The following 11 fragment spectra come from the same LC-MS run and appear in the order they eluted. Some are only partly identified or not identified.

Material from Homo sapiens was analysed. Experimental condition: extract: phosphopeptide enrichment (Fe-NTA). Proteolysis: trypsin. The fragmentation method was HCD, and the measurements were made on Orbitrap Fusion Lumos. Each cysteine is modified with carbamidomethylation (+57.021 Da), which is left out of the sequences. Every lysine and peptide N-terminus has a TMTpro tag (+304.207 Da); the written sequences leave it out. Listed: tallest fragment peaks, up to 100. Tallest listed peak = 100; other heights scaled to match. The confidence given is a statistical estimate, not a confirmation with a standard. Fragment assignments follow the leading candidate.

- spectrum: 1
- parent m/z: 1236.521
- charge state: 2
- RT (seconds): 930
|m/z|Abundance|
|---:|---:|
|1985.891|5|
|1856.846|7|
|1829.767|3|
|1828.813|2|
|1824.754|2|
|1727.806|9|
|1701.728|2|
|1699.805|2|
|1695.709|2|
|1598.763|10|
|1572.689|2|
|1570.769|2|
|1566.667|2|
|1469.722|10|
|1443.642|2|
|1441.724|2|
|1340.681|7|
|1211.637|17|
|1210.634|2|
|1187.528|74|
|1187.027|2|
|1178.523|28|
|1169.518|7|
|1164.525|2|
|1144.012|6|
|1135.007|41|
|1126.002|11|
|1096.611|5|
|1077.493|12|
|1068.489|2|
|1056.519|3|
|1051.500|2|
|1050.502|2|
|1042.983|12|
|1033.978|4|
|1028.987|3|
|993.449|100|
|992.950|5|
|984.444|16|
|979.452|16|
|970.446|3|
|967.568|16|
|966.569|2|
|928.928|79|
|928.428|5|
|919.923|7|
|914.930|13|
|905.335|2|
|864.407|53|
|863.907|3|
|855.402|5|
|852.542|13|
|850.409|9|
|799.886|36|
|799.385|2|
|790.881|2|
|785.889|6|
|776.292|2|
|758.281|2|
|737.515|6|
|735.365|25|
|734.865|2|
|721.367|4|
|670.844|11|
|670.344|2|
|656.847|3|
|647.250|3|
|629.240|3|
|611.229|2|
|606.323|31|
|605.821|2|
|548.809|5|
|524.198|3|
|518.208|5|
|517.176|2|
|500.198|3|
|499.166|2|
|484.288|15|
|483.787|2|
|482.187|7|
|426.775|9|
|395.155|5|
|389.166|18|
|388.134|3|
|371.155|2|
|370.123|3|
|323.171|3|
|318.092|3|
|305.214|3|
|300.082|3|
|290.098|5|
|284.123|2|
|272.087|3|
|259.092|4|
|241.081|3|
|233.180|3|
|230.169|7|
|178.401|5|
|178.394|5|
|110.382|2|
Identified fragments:
- int(EE-18), 241.081
- int(EE), 259.092
- y3-98, 290.098
- intact tag, 305.214
- int(EEE-18), 370.123
- int(EEE), 388.134
- y4-98, 389.166
- int(EEEE), 517.176
- y5-98, 518.208
- y6-98, 647.250
- b7(2+), 735.365
- b1, 737.515
- y7-98, 776.292
- b8-18(2+), 790.881
- b8(2+), 799.886
- b2, 852.542
- b9-18(2+), 855.402
- b9(2+), 864.407
- y8-98, 905.335
- b10-18(2+), 919.923
- b10(2+), 928.928
- b3, 967.568
- b11-18(2+), 984.444
- b11(2+), 993.449
- b12-18(2+), 1033.978
- b12(2+), 1042.983
- b13-98(2+), 1077.493
- b4, 1096.611
- b14-98(2+), 1135.007
- precursor-98(2+), 1187.528
- b5, 1211.637
- b6, 1340.681
- a7, 1441.724
- b7, 1469.722
- a8, 1570.769
- b8, 1598.763
- a9, 1699.805
- b9, 1727.806
- b10, 1856.846
- b11, 1985.891
Candidate peptides:
  KDDEDEEEEEEVS[+79.9663]DS (prob. 90%)
  KDDEDEEEEEEVSDS[+79.9663] (prob. 10%)

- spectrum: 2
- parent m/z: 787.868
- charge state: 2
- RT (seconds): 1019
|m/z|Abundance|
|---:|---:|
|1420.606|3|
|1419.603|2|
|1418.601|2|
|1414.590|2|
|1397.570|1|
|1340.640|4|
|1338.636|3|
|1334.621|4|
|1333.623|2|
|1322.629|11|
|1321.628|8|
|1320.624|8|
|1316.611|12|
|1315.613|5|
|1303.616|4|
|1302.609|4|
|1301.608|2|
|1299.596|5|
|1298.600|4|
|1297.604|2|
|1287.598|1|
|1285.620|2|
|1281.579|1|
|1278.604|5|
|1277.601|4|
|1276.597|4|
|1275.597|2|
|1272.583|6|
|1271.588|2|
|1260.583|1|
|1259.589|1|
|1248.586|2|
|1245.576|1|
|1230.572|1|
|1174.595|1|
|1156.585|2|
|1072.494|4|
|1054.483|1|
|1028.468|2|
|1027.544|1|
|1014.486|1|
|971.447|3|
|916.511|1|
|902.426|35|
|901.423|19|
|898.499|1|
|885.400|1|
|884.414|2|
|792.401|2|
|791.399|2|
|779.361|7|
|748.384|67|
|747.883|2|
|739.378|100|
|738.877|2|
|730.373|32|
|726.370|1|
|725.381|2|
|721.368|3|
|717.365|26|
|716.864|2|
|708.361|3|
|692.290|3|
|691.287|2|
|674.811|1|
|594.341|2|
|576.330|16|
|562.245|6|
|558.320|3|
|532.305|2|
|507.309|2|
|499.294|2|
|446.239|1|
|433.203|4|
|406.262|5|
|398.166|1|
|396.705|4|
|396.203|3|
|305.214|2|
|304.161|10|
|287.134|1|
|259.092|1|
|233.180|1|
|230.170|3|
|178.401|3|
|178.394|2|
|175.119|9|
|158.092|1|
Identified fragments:
- y1-17, 158.092
- y1, 175.119
- y2-17, 287.134
- y2, 304.161
- intact tag, 305.214
- b1, 406.262
- y3, 433.203
- b2, 507.309
- y4, 562.245
- b3-98, 576.330
- y5, 691.287
- precursor-98(2+), 738.877
- y7, 901.423
Candidate peptides:
  TTS[+79.9663]PLEEEER (prob. 99%)

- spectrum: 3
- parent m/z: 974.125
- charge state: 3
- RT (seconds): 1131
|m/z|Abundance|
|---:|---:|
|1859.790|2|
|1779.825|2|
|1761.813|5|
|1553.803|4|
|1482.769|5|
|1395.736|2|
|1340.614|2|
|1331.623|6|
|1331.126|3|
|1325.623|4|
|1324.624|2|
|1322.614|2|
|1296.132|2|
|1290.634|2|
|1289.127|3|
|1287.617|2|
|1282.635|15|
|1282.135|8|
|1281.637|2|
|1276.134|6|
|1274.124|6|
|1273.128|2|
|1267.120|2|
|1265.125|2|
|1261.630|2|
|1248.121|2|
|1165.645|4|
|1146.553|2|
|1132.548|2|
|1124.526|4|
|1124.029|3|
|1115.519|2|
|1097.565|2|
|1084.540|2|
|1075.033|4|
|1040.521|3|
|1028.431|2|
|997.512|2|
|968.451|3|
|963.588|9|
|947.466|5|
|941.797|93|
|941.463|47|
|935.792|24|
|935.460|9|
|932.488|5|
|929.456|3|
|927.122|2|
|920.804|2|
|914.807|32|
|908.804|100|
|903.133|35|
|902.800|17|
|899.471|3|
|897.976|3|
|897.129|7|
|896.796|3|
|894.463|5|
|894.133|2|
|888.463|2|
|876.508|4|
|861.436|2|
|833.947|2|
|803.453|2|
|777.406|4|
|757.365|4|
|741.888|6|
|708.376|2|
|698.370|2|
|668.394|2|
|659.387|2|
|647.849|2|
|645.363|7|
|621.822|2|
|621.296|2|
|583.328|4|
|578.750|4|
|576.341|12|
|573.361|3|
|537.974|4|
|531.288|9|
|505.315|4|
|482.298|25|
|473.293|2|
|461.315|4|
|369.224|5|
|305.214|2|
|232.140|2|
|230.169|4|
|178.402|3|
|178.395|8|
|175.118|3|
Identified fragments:
- y1, 175.118
- y2, 232.140
- intact tag, 305.214
- b1, 461.315
- y6-18(2+), 473.293
- y6(2+), 482.298
- y5, 531.288
- b2, 576.341
- b7-98(2+), 578.750
- y8(2+), 583.328
- b3-98, 645.363
- y9(2+), 647.849
- y10(2+), 698.370
- y11(2+), 741.888
- y12(2+), 777.406
- y13(2+), 833.947
- b5-98, 861.436
- y14(2+), 897.976
- y15-98(2+), 932.488
- precursor-98(3+), 941.463
- precursor-98(3+) iso1, 941.797
- y6, 963.588
- precursor-17(3+), 968.451
- b6-98, 1028.431
- y17-98(2+), 1040.521
- y18-98(2+), 1124.029
- y18-98(2+) iso1, 1124.526
- b15-98(2+), 1146.553
- y8, 1165.645
- b18-98(2+), 1296.132
- b19-98(2+), 1324.624
- b9-98, 1340.614
- y10, 1395.736
- y11, 1482.769
- y12, 1553.803
- b14-98, 1859.790
Candidate peptides:
  RDS[+79.9663]SES[+79.9663]QLASTESDKPTTGR (prob. 90%)
  RDSS[+79.9663]ES[+79.9663]QLASTESDKPTTGR (prob. 5%)

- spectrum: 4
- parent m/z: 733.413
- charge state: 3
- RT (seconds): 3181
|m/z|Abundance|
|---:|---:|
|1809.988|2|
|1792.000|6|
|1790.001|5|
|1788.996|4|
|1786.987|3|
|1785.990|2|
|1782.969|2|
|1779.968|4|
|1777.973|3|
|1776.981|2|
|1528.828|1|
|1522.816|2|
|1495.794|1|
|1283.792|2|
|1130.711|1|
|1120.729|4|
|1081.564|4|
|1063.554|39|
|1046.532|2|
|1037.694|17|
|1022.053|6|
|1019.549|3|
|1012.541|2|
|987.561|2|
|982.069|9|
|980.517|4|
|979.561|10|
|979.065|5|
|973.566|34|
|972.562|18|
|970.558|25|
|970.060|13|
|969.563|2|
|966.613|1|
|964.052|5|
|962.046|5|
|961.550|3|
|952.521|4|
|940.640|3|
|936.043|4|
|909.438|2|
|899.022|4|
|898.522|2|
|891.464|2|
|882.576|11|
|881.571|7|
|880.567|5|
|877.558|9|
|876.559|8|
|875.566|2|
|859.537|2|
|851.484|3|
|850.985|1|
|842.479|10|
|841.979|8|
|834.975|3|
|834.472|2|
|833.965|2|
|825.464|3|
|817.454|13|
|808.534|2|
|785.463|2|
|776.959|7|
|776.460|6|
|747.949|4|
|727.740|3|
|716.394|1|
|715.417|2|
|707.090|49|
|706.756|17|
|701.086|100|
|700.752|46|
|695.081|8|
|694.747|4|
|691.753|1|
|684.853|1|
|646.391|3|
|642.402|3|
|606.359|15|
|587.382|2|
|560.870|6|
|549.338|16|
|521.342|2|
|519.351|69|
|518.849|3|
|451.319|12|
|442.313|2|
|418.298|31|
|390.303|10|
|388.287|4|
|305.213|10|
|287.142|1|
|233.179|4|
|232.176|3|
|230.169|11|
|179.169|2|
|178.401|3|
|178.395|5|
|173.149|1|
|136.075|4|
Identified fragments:
- imm(Y), 136.075
- intact tag, 305.213
- a1, 390.303
- b1, 418.298
- y2(2+), 442.313
- y1, 451.319
- y4(2+), 519.351
- a2, 521.342
- b2, 549.338
- y5-98(2+), 560.870
- int(PGK), 587.382
- b3, 606.359
- y6-98(2+), 642.402
- precursor-98(3+), 700.752
- precursor-98(3+) iso1, 701.086
- precursor-17(3+), 727.740
- y8-98(2+), 747.949
- y9-98(2+), 776.460
- y9-98(2+) iso1, 776.959
- b5, 817.454
- y10-98(2+), 841.979
- y10-98(2+) iso1, 842.479
- y3, 940.640
- a6, 952.521
- b6, 980.517
- y4, 1037.694
- b7-98, 1063.554
- y5-98, 1120.729
- y6-98, 1283.792
Candidate peptides:
  IMGPNYT[+79.9663]PGKK (prob. 99%)

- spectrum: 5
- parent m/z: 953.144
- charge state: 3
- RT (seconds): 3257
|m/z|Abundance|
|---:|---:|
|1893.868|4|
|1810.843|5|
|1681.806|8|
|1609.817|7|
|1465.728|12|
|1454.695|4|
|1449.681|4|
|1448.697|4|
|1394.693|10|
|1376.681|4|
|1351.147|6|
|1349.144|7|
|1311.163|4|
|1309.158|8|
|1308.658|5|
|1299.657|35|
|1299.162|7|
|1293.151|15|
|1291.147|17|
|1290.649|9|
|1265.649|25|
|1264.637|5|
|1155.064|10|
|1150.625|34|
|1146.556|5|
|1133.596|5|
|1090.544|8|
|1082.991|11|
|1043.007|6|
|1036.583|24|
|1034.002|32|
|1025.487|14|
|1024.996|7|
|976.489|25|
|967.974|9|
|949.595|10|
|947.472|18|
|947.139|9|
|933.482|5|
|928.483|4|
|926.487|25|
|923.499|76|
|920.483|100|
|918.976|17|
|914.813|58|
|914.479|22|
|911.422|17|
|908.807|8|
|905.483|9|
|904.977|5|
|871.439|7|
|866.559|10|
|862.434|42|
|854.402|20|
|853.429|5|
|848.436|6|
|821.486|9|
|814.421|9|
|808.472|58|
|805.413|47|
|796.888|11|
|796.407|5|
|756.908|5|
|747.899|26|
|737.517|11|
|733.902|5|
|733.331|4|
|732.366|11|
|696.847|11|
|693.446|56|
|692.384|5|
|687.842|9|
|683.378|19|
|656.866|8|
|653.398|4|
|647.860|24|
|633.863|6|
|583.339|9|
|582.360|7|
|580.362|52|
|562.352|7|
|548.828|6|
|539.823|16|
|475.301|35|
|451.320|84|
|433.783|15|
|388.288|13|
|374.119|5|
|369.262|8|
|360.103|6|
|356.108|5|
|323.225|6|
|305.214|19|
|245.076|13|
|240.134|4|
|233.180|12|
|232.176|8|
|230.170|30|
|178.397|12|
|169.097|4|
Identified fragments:
- int(ED), 245.076
- intact tag, 305.214
- b1(2+), 369.262
- b2(2+), 433.783
- y1, 451.320
- b3-98(2+), 475.301
- b4-98(2+), 539.823
- y2-18, 562.352
- y2, 580.362
- b5-98(2+), 583.339
- b6-98(2+), 647.860
- b7-98(2+), 683.378
- b6-18(2+), 687.842
- y3, 693.446
- b6(2+), 696.847
- b7(2+), 732.366
- b1, 737.517
- b8-98(2+), 747.899
- b8(2+), 796.888
- b9-98(2+), 805.413
- y4, 808.472
- b9(2+), 854.402
- b10-98(2+), 862.434
- b2, 866.559
- y5-18, 905.483
- b10(2+), 911.422
- b11-98(2+), 918.976
- precursor-98(3+), 920.483
- y5, 923.499
- precursor-18(3+), 947.139
- precursor-17(3+), 947.472
- b3-98, 949.595
- b12-98(2+), 976.489
- b12(2+), 1025.487
- b13-98(2+), 1034.002
- y6, 1036.583
- b13(2+), 1082.991
- b14-98(2+), 1090.544
- y7-17, 1133.596
- y7, 1150.625
- b15-98(2+), 1155.064
- y8, 1265.649
- y9-18, 1376.681
- y9, 1394.693
- y10-17, 1448.697
- y10, 1465.728
- b9-98, 1609.817
- y12, 1681.806
- y13, 1810.843
Candidate peptides:
  KET[+79.9663]ESEAEDNLDDLEK (prob. 98%)

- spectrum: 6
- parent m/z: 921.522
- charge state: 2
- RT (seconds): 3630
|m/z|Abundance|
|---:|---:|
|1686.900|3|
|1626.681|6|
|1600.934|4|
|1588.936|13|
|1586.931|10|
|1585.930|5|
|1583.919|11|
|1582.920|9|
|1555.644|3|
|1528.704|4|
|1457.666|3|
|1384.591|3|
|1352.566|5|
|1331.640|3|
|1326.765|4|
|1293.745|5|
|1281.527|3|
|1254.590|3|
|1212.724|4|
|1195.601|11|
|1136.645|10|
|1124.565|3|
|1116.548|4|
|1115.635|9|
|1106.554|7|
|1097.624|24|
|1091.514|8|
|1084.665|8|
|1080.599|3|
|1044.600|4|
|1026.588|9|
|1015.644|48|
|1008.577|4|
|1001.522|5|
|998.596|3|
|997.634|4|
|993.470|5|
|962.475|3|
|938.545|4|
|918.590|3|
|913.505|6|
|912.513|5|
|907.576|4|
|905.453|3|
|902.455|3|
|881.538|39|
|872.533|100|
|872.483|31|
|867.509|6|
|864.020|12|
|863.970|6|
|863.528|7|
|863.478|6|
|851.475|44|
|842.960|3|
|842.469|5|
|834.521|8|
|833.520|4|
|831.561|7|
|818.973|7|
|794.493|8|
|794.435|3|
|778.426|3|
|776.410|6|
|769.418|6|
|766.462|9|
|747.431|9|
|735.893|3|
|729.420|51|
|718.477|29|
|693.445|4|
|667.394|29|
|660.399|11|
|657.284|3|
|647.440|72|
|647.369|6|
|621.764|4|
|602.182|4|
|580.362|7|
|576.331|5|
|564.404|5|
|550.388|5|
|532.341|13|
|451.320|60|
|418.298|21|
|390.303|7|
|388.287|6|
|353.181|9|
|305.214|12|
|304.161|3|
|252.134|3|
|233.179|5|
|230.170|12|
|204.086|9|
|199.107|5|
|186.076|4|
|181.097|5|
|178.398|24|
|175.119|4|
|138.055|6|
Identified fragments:
- intact tag, 305.214
- a1, 390.303
- b1, 418.298
- y1, 451.320
- b2, 532.341
- y2, 550.388
- y3, 647.440
- b3, 660.399
- y4, 718.477
- b4-98, 729.420
- y5, 831.561
- precursor-98(2+), 872.533
- precursor-18(2+), 912.513
- b6-98, 913.505
- y6, 918.590
- b6-18, 993.470
- y7-18, 997.634
- y7, 1015.644
- b7-98, 1026.588
- y8-98, 1084.665
- b8-98, 1097.624
- b7-18, 1106.554
- b7, 1124.565
- b8, 1195.601
- y9-98, 1212.724
- b10-98, 1293.745
- y10-98, 1326.765
Candidate peptides:
  LNQS[+79.9663]PSLAPVK (prob. 99%)

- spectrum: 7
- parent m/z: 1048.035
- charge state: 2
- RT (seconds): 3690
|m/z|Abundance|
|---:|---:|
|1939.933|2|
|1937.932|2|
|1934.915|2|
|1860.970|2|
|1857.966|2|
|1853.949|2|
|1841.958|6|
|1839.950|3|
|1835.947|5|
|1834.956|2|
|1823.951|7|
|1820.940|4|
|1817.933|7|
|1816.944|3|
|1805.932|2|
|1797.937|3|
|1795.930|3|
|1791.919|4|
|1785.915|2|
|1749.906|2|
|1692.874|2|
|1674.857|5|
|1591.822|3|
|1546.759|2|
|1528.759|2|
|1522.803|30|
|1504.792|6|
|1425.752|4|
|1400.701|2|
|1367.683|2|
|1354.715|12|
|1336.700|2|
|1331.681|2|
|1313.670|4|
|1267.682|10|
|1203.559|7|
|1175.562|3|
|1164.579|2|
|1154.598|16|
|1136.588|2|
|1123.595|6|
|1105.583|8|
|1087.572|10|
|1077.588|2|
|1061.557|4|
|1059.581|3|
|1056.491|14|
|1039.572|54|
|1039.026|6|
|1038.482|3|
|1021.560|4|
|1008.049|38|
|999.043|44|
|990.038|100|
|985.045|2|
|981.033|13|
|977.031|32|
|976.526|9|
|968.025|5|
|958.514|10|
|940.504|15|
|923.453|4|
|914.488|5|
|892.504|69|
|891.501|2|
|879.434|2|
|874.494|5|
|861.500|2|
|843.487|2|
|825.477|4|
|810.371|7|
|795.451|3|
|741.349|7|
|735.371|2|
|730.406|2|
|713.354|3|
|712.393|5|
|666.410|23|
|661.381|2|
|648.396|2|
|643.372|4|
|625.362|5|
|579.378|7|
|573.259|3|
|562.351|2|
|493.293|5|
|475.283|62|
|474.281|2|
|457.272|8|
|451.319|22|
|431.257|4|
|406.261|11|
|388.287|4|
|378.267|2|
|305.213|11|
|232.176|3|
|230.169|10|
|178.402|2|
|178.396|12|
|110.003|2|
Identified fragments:
- intact tag, 305.213
- a1, 378.267
- b1, 406.261
- y1, 451.319
- b2-98, 475.283
- y2-17, 562.351
- b2, 573.259
- y2, 579.378
- b4-98, 643.372
- y3-18, 648.396
- y3, 666.410
- a4, 713.354
- b5-98, 730.406
- b4, 741.349
- y4, 795.451
- b5-18, 810.371
- b6-98, 843.487
- y5-18, 874.494
- y5, 892.504
- b6-18, 923.453
- b7-98, 958.514
- precursor-98(2+), 999.043
- y6-18, 1021.560
- b7-18, 1038.482
- precursor-18(2+), 1039.026
- y6, 1039.572
- b7, 1056.491
- b8-98, 1105.583
- y7-18, 1136.588
- y7, 1154.598
- a8, 1175.562
- b8, 1203.559
- y8, 1267.682
- b10-98, 1331.681
- y9-18, 1336.700
- y9, 1354.715
- y10, 1425.752
- y11-18, 1504.792
- y11, 1522.803
- b12-98, 1546.759
- y12-98, 1591.822
Candidate peptides:
  TS[+79.9663]PASLDFPESQK (prob. 99%)

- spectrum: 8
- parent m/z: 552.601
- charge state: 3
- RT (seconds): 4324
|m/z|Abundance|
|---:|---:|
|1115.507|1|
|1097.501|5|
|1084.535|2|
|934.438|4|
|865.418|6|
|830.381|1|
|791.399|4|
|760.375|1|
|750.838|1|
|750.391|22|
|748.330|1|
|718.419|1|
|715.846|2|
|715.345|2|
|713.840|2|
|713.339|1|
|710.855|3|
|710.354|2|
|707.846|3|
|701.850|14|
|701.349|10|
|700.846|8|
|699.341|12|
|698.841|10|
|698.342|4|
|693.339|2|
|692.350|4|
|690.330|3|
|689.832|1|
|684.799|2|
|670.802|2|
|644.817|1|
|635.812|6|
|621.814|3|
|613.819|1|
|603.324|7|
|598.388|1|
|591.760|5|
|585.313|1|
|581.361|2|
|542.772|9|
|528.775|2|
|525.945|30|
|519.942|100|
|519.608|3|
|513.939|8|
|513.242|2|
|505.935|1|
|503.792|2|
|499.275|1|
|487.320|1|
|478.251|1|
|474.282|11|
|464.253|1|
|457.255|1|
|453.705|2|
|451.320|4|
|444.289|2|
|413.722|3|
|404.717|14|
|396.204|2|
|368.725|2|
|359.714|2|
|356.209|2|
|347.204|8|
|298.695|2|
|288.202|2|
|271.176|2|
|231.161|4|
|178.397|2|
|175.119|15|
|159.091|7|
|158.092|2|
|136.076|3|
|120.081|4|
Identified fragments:
- imm(F), 120.081
- imm(Y), 136.076
- y1-17, 158.092
- imm(W), 159.091
- y1, 175.119
- b1(2+), 231.161
- y2-17, 271.176
- y2, 288.202
- b3-98(2+), 347.204
- b4-98(2+), 404.717
- b4(2+), 453.705
- y3-17, 457.255
- y3, 474.282
- b5-98(2+), 478.251
- precursor-98(3+), 519.942
- b6-98(2+), 542.772
- y4-18, 585.313
- b6(2+), 591.760
- y4, 603.324
- b7-98(2+), 635.812
- b7(2+), 684.799
- b8-98(2+), 692.350
- y5, 750.391
- y6, 865.418
- y7-98, 934.438
- b6-98, 1084.535
- y8-98, 1097.501
Candidate peptides:
  RYS[+79.9663]DFEWLR (prob. 99%)

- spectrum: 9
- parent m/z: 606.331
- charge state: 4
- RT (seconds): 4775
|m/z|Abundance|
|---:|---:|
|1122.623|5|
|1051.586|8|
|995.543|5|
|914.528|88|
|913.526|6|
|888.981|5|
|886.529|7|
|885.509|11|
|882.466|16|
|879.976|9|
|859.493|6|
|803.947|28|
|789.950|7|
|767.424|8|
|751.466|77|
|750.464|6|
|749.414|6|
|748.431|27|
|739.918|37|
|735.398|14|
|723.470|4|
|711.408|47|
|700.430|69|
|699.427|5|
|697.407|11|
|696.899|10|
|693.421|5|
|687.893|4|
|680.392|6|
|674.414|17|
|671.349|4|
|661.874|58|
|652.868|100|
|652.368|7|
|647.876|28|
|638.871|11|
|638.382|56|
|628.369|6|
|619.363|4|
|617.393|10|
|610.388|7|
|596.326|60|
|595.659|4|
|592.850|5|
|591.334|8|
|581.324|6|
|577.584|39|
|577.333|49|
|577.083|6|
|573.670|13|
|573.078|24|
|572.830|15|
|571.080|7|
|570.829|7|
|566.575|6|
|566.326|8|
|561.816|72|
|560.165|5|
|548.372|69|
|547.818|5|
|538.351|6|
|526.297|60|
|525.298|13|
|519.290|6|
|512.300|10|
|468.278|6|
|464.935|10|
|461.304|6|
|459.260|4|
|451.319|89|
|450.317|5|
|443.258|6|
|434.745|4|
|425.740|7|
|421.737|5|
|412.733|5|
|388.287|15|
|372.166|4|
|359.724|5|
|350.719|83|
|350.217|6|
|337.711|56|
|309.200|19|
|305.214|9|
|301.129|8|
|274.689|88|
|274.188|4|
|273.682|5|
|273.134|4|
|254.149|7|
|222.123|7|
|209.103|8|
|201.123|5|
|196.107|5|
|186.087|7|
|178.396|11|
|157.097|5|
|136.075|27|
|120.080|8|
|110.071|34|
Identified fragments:
- imm(H), 110.071
- imm(Y), 136.075
- int(VG), 157.097
- int(GQ), 186.087
- int(SL), 201.123
- int(HA), 209.103
- int(YH-28), 273.134
- y2(2+), 274.689
- int(YH), 301.129
- intact tag, 305.214
- y3-98(2+), 309.200
- y4-98(2+), 359.724
- int(YHA), 372.166
- y1, 451.319
- b1, 468.278
- b2, 525.298
- b6(2+), 526.297
- y2, 548.372
- b7(2+), 561.816
- b8-18(2+), 596.326
- a3, 610.388
- y3-98, 617.393
- b3, 638.382
- b9-18(2+), 652.868
- b9(2+), 661.874
- b10(2+), 711.408
- a4, 723.470
- b11(2+), 739.918
- b4, 751.466
- b12(2+), 803.947
- a5, 886.529
- b14-98(2+), 888.981
- b5, 914.528
- b6, 1051.586
- b7, 1122.623
Candidate peptides:
  YGLIYHASLVGQTS[+79.9663]PK (prob. 99%)

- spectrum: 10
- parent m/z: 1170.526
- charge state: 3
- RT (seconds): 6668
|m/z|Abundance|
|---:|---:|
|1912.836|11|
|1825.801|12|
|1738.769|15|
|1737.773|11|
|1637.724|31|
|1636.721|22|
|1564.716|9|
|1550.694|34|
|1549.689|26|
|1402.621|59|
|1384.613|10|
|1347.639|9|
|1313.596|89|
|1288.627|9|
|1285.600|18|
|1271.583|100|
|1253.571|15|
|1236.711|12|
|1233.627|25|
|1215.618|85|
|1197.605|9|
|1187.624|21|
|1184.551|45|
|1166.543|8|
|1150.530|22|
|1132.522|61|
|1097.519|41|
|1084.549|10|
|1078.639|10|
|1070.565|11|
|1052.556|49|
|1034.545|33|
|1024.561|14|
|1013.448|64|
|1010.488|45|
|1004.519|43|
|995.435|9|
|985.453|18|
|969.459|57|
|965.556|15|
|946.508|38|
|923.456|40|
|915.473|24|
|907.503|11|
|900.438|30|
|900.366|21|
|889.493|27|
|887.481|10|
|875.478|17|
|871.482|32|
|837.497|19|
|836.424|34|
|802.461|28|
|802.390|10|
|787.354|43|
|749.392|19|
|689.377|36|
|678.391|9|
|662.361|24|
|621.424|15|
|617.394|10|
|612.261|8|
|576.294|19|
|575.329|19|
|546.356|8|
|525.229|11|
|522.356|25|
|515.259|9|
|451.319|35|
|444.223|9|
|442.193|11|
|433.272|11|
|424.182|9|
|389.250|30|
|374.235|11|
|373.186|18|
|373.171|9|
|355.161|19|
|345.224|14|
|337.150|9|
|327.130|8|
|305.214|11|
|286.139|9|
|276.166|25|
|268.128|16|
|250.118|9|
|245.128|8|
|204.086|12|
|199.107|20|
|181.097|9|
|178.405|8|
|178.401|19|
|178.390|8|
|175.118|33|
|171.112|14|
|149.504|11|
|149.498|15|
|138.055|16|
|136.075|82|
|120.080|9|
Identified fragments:
- imm(F), 120.080
- imm(Y), 136.075
- int(PT-28), 171.112
- y1, 175.118
- int(PT-18), 181.097
- int(PT), 199.107
- int(PTS-18), 268.128
- y2, 276.166
- int(PTS), 286.139
- intact tag, 305.214
- int(PTSS), 373.171
- y3, 389.250
- int(YYPT), 525.229
- y4, 575.329
- y5, 662.361
- b4-98, 689.377
- y6, 749.392
- b4, 787.354
- b5-98, 802.461
- y7, 836.424
- b6-98, 889.493
- b5, 900.438
- y8, 923.456
- b6-18, 969.459
- y9, 1010.488
- b7-98, 1052.556
- y10, 1097.519
- b7-18, 1132.522
- b7, 1150.530
- y11-18, 1166.543
- y11, 1184.551
- b8-98, 1215.618
- y12-18, 1253.571
- y12, 1271.583
- a8, 1285.600
- b8, 1313.596
- y13-18, 1384.613
- y13, 1402.621
- y14, 1549.689
- y14 iso1, 1550.694
- y15, 1636.721
- y15 iso1, 1637.724
- y16, 1737.773
- y16 iso1, 1738.769
Candidate peptides:
  SS[+79.9663]LDLSYYPTSSSTSFMSSSSSSSSWLTR (prob. 65%)
  S[+79.9663]SLDLSYYPTSSSTSFMSSSSSSSSWLTR (prob. 30%)

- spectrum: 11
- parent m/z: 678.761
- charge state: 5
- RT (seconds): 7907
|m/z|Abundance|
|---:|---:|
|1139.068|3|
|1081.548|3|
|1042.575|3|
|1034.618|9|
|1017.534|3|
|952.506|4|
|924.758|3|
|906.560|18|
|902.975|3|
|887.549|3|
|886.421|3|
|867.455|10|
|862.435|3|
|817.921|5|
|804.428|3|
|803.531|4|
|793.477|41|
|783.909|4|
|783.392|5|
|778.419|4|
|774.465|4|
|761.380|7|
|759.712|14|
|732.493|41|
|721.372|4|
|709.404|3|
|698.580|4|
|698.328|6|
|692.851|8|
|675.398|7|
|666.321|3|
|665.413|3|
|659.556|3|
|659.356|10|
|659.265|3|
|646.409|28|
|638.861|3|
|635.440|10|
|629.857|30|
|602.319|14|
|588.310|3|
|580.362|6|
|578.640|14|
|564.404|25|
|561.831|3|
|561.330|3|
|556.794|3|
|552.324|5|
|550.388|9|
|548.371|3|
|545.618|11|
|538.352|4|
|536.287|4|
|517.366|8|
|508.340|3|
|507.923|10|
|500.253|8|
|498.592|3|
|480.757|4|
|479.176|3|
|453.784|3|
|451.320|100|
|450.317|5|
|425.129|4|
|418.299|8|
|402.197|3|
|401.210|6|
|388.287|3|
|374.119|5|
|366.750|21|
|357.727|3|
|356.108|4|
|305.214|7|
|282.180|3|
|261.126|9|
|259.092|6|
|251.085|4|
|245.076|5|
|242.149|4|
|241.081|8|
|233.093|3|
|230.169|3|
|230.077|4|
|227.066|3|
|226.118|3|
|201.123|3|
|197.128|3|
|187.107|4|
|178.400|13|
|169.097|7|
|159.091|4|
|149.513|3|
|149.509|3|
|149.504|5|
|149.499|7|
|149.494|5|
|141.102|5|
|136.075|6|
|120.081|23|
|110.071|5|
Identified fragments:
- imm(F), 120.081
- int(AP-28), 141.102
- int(AP), 169.097
- int(DE-18), 227.066
- int(ND), 230.077
- int(MT), 233.093
- int(LQ), 242.149
- int(DE), 245.076
- int(PAL), 282.180
- intact tag, 305.214
- y4(2+), 366.750
- b1, 418.299
- y1, 451.320
- int(SFDE), 479.176
- b2, 517.366
- y2, 564.404
- y3, 635.440
- b3, 646.409
- y4, 732.493
- b4, 793.477
- y5, 803.531
- b5, 906.560
- b6, 1034.618
Candidate peptides:
  IVEFLQSFDEITAMTGDGVNDAPALK (prob. 90%)